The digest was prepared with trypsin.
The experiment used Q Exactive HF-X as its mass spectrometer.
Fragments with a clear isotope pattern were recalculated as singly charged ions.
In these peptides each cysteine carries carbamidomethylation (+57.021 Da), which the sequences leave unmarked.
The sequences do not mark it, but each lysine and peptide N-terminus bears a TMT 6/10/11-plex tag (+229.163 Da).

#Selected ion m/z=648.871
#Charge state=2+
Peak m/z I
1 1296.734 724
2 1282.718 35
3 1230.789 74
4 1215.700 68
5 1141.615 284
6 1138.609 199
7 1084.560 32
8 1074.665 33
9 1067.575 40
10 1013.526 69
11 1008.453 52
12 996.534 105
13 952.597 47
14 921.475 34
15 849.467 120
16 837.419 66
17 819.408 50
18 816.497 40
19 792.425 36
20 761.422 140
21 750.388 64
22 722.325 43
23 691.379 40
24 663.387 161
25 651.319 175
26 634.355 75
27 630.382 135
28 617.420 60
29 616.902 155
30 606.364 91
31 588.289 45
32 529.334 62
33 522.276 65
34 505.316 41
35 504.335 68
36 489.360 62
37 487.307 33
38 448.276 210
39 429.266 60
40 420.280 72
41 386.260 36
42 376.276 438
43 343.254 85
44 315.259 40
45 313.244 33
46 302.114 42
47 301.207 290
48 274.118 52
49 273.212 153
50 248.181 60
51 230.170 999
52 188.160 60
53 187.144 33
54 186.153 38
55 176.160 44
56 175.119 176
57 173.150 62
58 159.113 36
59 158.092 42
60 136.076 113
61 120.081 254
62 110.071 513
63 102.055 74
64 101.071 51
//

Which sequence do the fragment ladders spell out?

The precursor ion at m/z 648.871 carries charge 2+, so its neutral mass is 1295.727 Da.

y series | from C-terminus | start H2O + H+ (19.018):
y1 376.276: +357.258 = K(+229.16)
y2 505.316: +129.040 = E
y3 606.364: +101.048 = T
y4 663.387: +57.023 = G
y5 849.467: +186.080 = W
y6 996.534: +147.067 = F
Gap from the last y ion to MH+: 300.20 = A with the terminal +229.16

Here is the b series, read from the N-terminus and starting from a proton (1.007):
b1 301.207: +300.200 = A with the terminal +229.16
b2 448.276: +147.069 = F
b3 634.355: +186.079 = W
b4 691.379: +57.024 = G
b5 792.425: +101.046 = T
b6 921.475: +129.050 = E
Gap between the last b ion and the whole peptide (MH+, less water): 357.25 = K(+229.16)

Sequence matched: AFWGTEK (theoretical mass 1295.728 Da).

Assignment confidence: almost certain
Peak annotations: 376.276 y1 | 505.316 y2 | 606.364 y3 | 663.387 y4 | 849.467 y5 | 996.534 y6 | 301.207 b1 | 448.276 b2 | 634.355 b3 | 691.379 b4 | 792.425 b5 | 921.475 b6 | 487.307 y2-H2O | 273.212 a1 | 420.280 a2 | 1296.734 precursor | 102.055 imm(E) | 120.081 imm(F) | 230.170 whole tag